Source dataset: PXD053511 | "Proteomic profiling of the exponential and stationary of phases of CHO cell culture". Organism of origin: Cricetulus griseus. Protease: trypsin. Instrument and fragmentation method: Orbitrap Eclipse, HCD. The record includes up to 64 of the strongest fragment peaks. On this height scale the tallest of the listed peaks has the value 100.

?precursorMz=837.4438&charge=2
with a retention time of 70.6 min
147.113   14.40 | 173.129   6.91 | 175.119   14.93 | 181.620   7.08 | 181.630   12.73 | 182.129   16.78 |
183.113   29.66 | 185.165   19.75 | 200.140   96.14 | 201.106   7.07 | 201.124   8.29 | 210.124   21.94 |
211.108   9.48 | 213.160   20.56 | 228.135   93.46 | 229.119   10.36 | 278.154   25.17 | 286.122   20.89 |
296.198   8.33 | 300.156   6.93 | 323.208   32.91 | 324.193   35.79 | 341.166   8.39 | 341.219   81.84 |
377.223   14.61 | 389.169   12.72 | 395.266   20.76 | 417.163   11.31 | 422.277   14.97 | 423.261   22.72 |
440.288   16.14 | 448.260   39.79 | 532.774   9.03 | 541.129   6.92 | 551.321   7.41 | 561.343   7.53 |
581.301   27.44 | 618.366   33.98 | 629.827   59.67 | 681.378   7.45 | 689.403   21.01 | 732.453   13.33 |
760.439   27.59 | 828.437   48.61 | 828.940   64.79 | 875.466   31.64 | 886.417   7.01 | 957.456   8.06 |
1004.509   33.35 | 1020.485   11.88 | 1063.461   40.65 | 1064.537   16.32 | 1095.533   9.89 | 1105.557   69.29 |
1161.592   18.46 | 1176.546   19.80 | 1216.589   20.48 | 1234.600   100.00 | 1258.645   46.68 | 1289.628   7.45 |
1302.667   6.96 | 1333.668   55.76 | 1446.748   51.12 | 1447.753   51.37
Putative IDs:
1. QVLVETEDAAGIAVMK (0.99)
Mods: none; Formula: C72H124N18O25S; Intensity explained: 72%; Bond coverage: 14 of 15; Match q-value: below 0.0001; Neutral mass: 1672.873 Da; Order taken from the database: Q1-V2
Peaks accounted for:
147.113 y1
185.165 internal VL-CO
200.140 a2
201.124 internal VE-CO
210.124 b2-H2O
211.108 b2-NH3
213.160 internal VL
228.135 b2
229.119 internal VE
278.154 y2
323.208 b3-H2O
324.193 b3-NH3
341.219 b3
377.223 y3
417.163 internal TEDA
422.277 b4-H2O
423.261 b4-NH3
440.288 b4
448.260 y4
551.321 b5-H2O
561.343 y5
618.366 y6
689.403 y7
760.439 y8
828.437 prec-H2O^2
828.940 prec-H2O^2 isotope
875.466 y9
1004.509 y10
1095.533 b11-H2O
1105.557 y11
1216.589 y12-H2O
1234.600 y12
1333.668 y13
1446.748 y14
1447.753 y14 isotope